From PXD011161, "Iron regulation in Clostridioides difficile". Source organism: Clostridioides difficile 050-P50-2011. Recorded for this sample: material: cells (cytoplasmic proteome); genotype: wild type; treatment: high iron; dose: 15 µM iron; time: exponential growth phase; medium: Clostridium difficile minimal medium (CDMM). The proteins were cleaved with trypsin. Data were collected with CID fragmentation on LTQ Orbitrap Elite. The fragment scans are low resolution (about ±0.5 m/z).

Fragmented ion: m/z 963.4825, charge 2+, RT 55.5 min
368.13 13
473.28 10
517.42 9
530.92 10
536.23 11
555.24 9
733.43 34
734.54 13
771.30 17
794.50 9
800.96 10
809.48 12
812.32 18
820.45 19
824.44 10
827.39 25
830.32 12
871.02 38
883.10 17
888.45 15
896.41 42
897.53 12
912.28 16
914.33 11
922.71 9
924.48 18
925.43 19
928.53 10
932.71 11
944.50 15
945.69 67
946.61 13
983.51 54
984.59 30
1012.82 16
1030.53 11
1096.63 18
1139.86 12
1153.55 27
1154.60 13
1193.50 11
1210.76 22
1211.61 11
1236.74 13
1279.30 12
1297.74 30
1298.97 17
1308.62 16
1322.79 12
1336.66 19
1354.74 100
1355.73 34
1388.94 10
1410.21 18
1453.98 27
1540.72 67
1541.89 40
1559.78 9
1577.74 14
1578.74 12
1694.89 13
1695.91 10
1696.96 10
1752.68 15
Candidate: NASISVGSGGLSYTDSVVGR [high, 99%]
PTMs: none
Calculated mass: 1924.9490 Da
Error: +0.7 ppm
Cleavages seen: 14 of 19
Observed mass: 1924.950 Da
Fragment assignments: 1354.74 y14+ | 1540.72 y16+ | 983.51 y9+ | 896.41 y8+ | 1541.89 y16+ M+1 | 871.02 y18++ | 1355.73 y14+ M+1 | 733.43 y7+ | 984.59 y9+ M+1 | 1297.74 y13+ | 1453.98 y15+ | 1153.55 y11+ | 827.39 y17++ | 1210.76 y12+ | 925.43 b11-H2O+ | 1336.66 y14-H2O+ | 812.32 b10-H2O+ | 1096.63 y10+ | 1577.74 b17-H2O+ | 1694.89 b18+ | 368.13 b4-H2O+ | 734.54 y7+ M+1 | 1154.60 y11+ M+1 | 830.32 b10+ | 897.53 y8+ M+1 | 1211.61 y12+ M+1 | 1030.53 b12+ | 1193.50 b13+ | 1695.91 b18+ M+1 | 473.28 b5+ | 517.42 y5+ | 555.24 b6-NH3+